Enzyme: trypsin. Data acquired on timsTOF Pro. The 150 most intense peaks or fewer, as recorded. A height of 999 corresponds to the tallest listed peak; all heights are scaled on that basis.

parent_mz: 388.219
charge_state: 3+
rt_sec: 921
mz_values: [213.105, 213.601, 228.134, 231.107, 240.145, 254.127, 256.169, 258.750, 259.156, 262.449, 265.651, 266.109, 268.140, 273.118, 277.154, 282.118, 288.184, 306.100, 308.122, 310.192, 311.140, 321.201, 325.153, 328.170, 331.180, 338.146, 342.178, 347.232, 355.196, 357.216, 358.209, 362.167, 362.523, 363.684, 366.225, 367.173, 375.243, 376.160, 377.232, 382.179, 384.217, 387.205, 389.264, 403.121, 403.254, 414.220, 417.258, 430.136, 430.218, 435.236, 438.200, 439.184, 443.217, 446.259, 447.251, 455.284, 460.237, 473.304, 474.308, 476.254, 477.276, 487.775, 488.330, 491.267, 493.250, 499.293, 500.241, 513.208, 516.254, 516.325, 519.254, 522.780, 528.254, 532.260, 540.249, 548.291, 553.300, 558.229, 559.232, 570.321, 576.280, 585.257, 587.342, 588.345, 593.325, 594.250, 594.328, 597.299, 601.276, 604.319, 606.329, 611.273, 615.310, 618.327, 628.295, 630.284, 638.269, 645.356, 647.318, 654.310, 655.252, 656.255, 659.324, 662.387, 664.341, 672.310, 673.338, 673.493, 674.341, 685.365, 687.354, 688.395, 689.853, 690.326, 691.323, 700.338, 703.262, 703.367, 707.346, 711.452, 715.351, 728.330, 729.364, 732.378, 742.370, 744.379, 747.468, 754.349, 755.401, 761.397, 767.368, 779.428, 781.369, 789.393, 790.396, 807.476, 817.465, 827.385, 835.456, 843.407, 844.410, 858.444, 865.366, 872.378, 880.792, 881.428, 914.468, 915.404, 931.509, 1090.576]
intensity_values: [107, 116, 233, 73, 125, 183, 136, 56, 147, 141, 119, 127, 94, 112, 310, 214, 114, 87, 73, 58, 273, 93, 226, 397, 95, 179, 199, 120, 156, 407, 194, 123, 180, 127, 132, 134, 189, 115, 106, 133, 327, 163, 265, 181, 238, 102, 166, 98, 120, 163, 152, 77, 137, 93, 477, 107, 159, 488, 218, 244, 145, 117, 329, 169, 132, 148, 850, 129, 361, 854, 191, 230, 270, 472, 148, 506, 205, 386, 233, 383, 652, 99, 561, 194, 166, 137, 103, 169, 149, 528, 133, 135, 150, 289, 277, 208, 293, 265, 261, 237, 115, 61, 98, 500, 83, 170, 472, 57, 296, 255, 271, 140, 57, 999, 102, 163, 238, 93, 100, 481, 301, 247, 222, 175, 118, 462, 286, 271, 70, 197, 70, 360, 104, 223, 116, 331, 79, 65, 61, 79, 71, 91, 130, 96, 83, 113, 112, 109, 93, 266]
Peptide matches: {"GNRFTNVQVK": "90%"}
Elemental formula: C50H83N17O15
Share of listed intensity explained: 19%
Bond coverage: 6 of 9
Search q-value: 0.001
Residues the ladder does not order: N2-R3, Q8-K10
Assignments: 311.14 (b3-NH3+); 328.17 (b3+); 473.30 (y4+); 474.31 (y4+ 13C); 487.78 (y8-NH3++); 548.29 (a5+); 553.30 (y9++); 570.32 (y5-NH3+); 576.28 (b5+); 587.34 (y5+); 588.35 (y5+ 13C); 672.31 (b6-H2O+); 688.40 (y6+); 690.33 (b6+); 691.32 (b6+ 13C); 761.40 (a7+); 789.39 (b7+); 790.40 (b7+ 13C); 835.46 (y7+)